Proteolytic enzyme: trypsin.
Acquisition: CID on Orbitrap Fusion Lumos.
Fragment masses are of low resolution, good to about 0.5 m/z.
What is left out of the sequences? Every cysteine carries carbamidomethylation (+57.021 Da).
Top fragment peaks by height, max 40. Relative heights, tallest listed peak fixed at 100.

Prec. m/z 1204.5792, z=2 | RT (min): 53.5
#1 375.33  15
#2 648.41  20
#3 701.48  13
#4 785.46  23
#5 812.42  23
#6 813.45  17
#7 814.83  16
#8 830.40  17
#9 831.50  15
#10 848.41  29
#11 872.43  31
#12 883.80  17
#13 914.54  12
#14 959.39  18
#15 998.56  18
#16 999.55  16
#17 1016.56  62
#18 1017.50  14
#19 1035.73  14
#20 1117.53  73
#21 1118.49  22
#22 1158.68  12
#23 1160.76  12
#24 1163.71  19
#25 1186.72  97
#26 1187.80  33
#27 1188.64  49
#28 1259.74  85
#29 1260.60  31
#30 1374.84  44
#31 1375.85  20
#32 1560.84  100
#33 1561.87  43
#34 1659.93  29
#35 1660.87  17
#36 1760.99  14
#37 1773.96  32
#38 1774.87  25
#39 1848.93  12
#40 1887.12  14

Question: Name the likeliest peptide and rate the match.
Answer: FATTTLNVWDAATGSSHSGEISR
Probability correct: 0.99

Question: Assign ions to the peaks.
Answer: [(375.33, "y3"), (648.41, "y6"), (785.46, "y7"), (830.40, "b8-H2O or y16++"), (848.41, "b8"), (872.43, "y8"), (959.39, "y9"), (998.56, "y10-H2O"), (1016.56, "y10"), (1117.53, "y11"), (1118.49, "y11 isotope"), (1188.64, "y12"), (1259.74, "y13"), (1260.60, "y13 isotope"), (1374.84, "y14"), (1375.85, "y14 isotope"), (1560.84, "y15"), (1561.87, "y15 isotope"), (1659.93, "y16"), (1660.87, "y16 isotope"), (1760.99, "b17"), (1773.96, "y17"), (1774.87, "y17 isotope"), (1887.12, "y18")]

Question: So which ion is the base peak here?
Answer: That's y15 at m/z 1560.84, in other words the last 15 residues (WDAATGSSHSGEISR), charge 1+.